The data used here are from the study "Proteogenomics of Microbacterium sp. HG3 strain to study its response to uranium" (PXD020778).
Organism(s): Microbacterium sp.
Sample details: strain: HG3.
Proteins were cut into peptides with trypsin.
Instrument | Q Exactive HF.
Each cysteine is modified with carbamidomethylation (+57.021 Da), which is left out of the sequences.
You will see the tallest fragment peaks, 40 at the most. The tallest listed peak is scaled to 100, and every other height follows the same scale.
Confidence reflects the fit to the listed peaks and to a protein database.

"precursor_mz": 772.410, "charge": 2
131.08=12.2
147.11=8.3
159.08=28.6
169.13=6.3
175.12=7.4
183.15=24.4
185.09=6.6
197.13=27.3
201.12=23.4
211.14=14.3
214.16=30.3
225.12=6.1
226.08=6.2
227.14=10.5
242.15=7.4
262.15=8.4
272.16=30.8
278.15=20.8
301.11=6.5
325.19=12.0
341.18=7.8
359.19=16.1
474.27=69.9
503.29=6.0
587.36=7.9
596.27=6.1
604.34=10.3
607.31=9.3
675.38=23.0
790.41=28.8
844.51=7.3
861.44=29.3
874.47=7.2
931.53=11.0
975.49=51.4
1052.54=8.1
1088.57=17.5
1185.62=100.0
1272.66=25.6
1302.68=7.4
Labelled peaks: 175.12 y1 | 262.15 y2 | 503.29 y4 | 604.34 y5 | 675.38 y6 | 790.41 y7 | 861.44 y8 | 975.49 y9 | 1088.57 y10 | 1185.62 y11 | 1272.66 y12 | 159.08 b2 | 272.16 b3 | 359.19 b4 | 341.18 b4-H2O | 131.08 a2 | 183.15 internal PL-CO | 185.09 internal SP | 201.12 internal LS | 211.14 internal PL | 301.11 internal NAD | 325.19 internal PLN
Potential peptides:
1. SALSPLNADATQLSR	0.99
Mods: none
Formula: C64H110N20O24
Theoretical neutral mass: 1542.8002 Da
Share of listed intensity explained: 66%
Neutral mass: 1542.805 Da
Apparently also in the isolation window: QIENQSSGIIPVMK (2+), giving 147.11 y1 | 242.15 b2 | 278.15 y2 | 474.27 y4 | 587.36 y5 | 931.53 y9 | 1302.68 y12